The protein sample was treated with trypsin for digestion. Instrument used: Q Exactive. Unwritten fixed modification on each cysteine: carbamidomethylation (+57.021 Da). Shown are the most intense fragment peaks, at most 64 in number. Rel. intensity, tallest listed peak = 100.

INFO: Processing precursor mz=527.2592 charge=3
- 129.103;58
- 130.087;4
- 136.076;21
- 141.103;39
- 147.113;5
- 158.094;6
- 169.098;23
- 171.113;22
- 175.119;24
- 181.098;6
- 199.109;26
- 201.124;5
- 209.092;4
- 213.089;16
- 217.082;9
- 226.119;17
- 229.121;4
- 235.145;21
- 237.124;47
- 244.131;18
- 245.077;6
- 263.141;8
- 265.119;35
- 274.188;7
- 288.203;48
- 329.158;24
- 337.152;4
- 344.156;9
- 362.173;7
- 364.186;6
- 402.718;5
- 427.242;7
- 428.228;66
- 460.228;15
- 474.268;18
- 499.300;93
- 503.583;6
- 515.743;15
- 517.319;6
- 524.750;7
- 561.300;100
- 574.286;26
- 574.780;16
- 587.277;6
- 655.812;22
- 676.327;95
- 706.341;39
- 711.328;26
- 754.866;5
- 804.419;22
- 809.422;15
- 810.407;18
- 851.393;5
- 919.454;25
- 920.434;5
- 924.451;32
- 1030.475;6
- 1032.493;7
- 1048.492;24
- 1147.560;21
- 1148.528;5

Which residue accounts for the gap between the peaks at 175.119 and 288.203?
Peak-to-peak difference 113.084; matches leucine or isoleucine (L/I), residue mass 113.084.

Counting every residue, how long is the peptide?
Peptide length = 14 residues.

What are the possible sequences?
APTYVEDKN[Deamidated]SGELR 99%

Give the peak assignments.
136.076  immonium Y
141.103  a2
158.094  y1-NH3
169.098  b2
171.113  int. PT-CO
175.119  y1
181.098  int. PT-H2O
199.109  int. PT
201.124  int. VE-CO
217.082  int. ED-CO
229.121  int. VE
235.145  int. YV-CO
237.124  int. TY-CO
244.131  int. DK
245.077  int. ED
263.141  int. YV
265.119  int. TY
288.203  y2
362.173  int. PTY
364.186  int. TYV
402.718  y7²⁺
460.228  y8²⁺
474.268  y4
503.583  y13³⁺
515.743  y9-H2O²⁺
524.750  y9²⁺
561.300  y5
574.286  y10²⁺
655.812  y11²⁺
676.327  y6
706.341  y12²⁺
754.866  y13²⁺
804.419  y7
919.454  y8
1030.475  y9-H2O
1048.492  y9
1147.560  y10